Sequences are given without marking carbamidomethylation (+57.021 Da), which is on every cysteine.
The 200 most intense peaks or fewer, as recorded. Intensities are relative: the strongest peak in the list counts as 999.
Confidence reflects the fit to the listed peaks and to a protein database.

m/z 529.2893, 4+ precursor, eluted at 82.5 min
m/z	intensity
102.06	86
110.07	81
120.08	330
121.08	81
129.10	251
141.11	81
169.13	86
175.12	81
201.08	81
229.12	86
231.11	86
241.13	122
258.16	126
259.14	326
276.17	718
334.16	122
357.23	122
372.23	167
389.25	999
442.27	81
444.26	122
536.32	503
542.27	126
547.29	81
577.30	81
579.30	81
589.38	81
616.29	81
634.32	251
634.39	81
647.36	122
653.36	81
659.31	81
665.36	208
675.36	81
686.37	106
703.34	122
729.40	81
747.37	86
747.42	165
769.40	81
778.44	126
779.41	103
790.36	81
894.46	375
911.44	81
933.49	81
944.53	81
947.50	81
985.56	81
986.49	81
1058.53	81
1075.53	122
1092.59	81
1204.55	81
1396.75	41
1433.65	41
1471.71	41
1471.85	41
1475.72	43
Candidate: KFVSDGIFKAELNEFLTR (0.99)
Modified residues: none
Formula: C98H152N24O28
Calculated monoisotopic mass: 2113.1208 Da
Explained intensity: 59%
Bonds covered: 10 of 17
Precursor neutral mass: 2113.128 Da
Residues whose order the peaks leave open: K1-F2, V3-D5, I7-F8, A10-L12, L16-T17
Interpreted peaks:
* 120.08 = Imm-F
* 175.12 = y1
* 258.16 = b2-H2O
* 259.14 = b2-NH3
* 276.17 = b2
* 357.23 = b3-H2O
* 372.23 = y3-NH3
* 389.25 = y3
* 442.27 = internal KAEL
* 444.26 = b4-H2O
* 536.32 = y4
* 577.30 = b5
* 634.32 = b6
* 647.36 = y5-H2O
* 665.36 = y5
* 675.36 = y11-H2O 2+
* 729.40 = b7-H2O
* 779.41 = y6
* 894.46 = b8
* 1075.53 = y9-NH3
* 1092.59 = y9

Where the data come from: The sample was obtained from Cyprinus carpio. Sample conditions: material: skin mucus; treatment: Ichthyophthirius multifiliis exposure by cohabitation; time: 9 days post-exposure; group: exposed 9 days. The digest was prepared with trypsin. Instrument = TripleTOF 5600.